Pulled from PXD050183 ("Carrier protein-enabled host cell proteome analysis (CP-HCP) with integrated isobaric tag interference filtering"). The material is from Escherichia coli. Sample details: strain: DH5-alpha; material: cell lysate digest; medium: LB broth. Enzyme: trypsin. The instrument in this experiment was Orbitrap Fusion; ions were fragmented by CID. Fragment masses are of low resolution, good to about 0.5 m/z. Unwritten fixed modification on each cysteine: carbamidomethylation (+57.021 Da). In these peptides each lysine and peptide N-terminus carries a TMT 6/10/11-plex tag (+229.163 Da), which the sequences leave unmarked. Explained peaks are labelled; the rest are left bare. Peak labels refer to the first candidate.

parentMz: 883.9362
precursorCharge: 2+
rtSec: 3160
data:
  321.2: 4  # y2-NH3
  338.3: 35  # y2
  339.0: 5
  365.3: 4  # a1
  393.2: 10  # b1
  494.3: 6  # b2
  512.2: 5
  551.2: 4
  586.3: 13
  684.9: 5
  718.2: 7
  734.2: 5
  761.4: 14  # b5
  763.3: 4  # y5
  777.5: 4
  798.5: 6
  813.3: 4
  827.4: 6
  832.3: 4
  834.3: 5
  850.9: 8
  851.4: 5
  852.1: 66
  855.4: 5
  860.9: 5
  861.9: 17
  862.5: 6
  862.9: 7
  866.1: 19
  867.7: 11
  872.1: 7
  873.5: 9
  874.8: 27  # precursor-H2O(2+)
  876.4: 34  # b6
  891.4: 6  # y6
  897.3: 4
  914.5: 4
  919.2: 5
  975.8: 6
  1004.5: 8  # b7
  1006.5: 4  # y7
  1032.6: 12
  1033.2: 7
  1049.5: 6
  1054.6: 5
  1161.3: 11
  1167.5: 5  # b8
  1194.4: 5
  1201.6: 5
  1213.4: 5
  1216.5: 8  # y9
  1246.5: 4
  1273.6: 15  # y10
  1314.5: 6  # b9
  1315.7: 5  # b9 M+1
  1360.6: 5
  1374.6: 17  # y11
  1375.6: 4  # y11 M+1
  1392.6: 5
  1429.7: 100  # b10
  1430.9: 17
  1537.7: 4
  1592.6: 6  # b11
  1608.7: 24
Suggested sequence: YTGPIDQYFDYR [0.99]
Modified residues: only the fixed ones
Formula: C80[13C]4H116N17[15N]O24
Precursor mass error: +3.6 ppm
Intensity explained: 47%
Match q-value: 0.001
Protein: UDP-galactopyranose mutase (glf, P37747)
Protein positions: 229-240
Taxon: Escherichia coli
Measured neutral mass: 1765.858 Da
Specificity: one end was not made by the enzyme